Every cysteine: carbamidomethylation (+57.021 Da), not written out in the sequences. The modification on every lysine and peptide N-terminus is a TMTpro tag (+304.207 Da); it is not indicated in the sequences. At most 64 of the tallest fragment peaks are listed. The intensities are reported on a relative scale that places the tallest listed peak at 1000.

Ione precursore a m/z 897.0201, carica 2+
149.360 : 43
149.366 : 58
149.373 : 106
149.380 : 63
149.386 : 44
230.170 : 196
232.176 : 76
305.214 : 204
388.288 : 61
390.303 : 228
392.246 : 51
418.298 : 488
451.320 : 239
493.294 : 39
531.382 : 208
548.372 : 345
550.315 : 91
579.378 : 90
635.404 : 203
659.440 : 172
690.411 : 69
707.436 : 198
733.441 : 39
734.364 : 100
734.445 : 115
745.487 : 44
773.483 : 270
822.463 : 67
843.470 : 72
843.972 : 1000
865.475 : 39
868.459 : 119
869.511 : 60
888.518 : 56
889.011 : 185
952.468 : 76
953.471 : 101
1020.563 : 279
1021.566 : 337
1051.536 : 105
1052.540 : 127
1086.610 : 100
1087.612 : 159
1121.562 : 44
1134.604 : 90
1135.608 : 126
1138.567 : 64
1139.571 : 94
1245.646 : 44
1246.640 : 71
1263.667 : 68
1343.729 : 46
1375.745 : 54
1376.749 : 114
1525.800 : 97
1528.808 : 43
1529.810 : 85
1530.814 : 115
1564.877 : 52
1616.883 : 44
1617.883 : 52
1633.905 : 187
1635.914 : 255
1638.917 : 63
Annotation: y1 (451.320), y2 (579.378), y3 (707.436), y4 (822.463), y6 (1020.563), y7 (1134.604), y9 (1375.745), b1 (418.298), b2 (531.382), b3 (659.440), b4 (773.483), b7 (1086.610), y3-NH3 (690.411), y8-NH3 (1245.646), a1 (390.303), a4 (745.487), p-NH3 2+ (888.518), cleaved tag (305.214), y6 isotope (1021.566), y7 isotope (1135.608)
Match: IIQNPTDQQK
ID confidence: firm
Mods: only the fixed ones
Chemical formula: C66[13C]14H135N17[15N]4O24
Monoisotopic mass: 1792.0340 Da
Precursor mass error: -4.7 ppm
Matched intensity: 39%
Cleavages seen: 8 of 9
Species: Homo sapiens
Stretches of unproven order: P5-T6

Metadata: The sample originates from Homo sapiens. Experimental condition: strain: GSC456; material: glioblastoma stem cells; health: glioblastoma; fraction: 04. The protease used was trypsin. The peptide ions were fragmented by HCD; the mass spectrometer was Orbitrap Fusion Lumos.